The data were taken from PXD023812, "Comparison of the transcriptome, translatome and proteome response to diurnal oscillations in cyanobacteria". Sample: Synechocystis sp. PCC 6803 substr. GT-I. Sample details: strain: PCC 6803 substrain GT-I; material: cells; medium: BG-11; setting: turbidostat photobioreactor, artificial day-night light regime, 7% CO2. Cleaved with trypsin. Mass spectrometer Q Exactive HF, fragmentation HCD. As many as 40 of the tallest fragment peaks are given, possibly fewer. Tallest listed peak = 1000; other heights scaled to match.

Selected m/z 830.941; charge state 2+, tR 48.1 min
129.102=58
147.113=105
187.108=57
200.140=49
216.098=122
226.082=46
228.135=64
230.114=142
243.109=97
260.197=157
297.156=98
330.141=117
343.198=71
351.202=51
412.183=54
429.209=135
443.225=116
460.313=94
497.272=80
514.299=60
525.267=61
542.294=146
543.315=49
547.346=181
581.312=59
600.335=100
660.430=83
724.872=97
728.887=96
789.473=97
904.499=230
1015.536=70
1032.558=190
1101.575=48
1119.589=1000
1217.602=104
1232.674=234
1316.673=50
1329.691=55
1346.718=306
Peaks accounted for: 147.11 is y(1) +K; 260.20 is y(2) +L; 460.31 is y(4) +SI; 547.35 is y(5) +S; 660.43 is y(6) +L; 789.47 is y(7) +E; 904.50 is y(8) +D; 1032.56 is y(9) +Q; 1119.59 is y(10) +S; 1232.67 is y(11) +L; 1346.72 is y(12) +N; 187.11 is b(2) +VS; 429.21 is b(4) +QN; 542.29 is b(5) +L; 129.10 is y(1)-H2O; 1015.54 is y(9)-NH3; 1101.58 is y(10)-H2O; 1329.69 is y(12)-NH3; 728.89 is y(13)-H2O²⁺; 297.16 is b(3)-H2O; 412.18 is b(4)-NH3; 525.27 is b(5)-NH3; 514.30 is a(5); 200.14 is internal NL-CO; 216.10 is internal SQ; 228.14 is internal NL; 243.11 is internal QN; 330.14 is internal SQN; 443.23 is internal SQNL
Top candidate: VSQNLSQDELSSILK (confidence 99%)
Theoretical neutral mass: 1659.8679 Da
Matched intensity: 83%
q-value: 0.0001
Protein: Slr1063 protein (slr1063, P72899)
Protein positions: 635-649
Species: Synechocystis sp.
Residues whose order the peaks leave open: V1-S2, S12-I13